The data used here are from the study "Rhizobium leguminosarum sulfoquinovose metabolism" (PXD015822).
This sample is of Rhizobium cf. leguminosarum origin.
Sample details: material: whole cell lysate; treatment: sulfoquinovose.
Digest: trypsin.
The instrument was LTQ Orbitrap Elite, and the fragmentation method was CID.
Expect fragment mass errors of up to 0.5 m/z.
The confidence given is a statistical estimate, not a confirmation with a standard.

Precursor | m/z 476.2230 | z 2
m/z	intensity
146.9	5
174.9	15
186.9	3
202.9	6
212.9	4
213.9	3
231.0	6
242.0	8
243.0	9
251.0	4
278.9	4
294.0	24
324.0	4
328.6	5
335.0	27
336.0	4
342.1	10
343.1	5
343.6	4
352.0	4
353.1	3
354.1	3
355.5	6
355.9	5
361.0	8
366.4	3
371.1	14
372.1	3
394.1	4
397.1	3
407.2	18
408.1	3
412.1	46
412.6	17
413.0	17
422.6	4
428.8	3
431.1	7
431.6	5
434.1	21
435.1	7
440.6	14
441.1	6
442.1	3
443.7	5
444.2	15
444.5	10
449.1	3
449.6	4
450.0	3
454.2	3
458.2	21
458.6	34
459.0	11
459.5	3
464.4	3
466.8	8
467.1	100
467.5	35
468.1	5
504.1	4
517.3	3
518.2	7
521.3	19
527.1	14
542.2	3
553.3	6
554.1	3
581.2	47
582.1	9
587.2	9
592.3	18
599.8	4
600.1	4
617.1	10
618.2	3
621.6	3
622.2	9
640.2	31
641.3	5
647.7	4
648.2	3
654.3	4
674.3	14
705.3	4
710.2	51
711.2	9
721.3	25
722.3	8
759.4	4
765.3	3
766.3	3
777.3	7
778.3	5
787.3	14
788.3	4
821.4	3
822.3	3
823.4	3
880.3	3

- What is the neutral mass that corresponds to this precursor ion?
  The value is 950.431 Da, the product of (m/z − 1.00728) and 2.

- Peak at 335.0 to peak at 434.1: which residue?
  gap=99.1; residue=valine (V); residue mass=99.1

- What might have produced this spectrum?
  AGLEM[Oxidation]VC[Carbamidomethyl]R 0.99

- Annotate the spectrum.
  467.1: parent-H2O++, 710.2: y5+, 581.2: y4+, 412.1: y6++, 335.0: y2+, 434.1: y3+, 174.9: y1+, 371.1: b4+, 440.6: y7++, 617.1: b6+, 582.1: y4+ iso1, 711.2: y5+ iso1, 242.0: b3+, 777.3: b7+, 518.2: b5+, 435.1: y3+ iso1, 372.1: b4+ iso1, 880.3: y7+, 823.4: y6+, 618.2: b6+ iso1

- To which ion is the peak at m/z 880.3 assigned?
  Assignment for m/z 880.3: y7+, i.e. the last 7 residues (GLEMVCR), charge 1+.

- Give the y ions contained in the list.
  y1, y2, y3, y4, y5, y6 and y7.

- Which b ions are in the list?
  b3, b4, b5, b6 and b7.